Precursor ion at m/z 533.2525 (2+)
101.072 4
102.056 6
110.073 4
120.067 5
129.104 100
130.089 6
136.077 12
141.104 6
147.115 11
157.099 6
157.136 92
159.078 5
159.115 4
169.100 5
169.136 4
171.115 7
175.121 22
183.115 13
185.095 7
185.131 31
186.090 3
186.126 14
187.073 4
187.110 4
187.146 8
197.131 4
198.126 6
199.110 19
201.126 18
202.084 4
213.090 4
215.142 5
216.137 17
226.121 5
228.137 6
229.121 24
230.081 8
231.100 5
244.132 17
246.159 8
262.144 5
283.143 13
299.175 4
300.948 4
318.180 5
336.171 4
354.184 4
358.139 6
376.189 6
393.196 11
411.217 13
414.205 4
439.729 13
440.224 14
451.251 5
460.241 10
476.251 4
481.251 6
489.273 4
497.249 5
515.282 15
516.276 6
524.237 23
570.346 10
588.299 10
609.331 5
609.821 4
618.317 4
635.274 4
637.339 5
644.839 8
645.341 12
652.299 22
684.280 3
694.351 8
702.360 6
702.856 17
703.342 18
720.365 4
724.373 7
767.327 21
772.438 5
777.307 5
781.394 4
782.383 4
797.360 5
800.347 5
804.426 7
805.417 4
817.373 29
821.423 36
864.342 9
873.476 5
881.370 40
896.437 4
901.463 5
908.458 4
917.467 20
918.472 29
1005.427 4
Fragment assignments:
y1	175.121
y2	246.159
y3	393.196
y4	524.237
y5	652.299
y6	767.327
y7	881.370
b2	185.131
b3	299.175
b4	414.205
y4-64	460.241
y5-64	588.299
y5-17	635.274
y7-64	817.373
y7-17	864.342
a2	157.136
internal NDQ	358.139
immonium Q	101.072
Hits:
#1 ALNDQMM[Oxidation]AR, 0.95
PTMs: oxidation on M7; Formula: C41H72N14O15S2; Mass error: +15.1 ppm; Intensity explained: 32%; Bond coverage: 7 of 8

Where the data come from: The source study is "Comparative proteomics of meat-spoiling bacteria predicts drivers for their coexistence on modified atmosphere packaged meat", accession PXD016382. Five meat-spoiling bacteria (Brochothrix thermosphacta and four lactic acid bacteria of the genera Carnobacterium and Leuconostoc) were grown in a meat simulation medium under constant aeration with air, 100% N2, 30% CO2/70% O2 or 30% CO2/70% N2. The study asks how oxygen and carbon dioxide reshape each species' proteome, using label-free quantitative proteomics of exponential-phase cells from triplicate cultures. Experimental condition: material: bacterial cells; medium: meat simulation medium; time: exponential growth phase. enzyme=trypsin. Peptides were fragmented with HCD and the spectra were recorded on Q Exactive HF-X.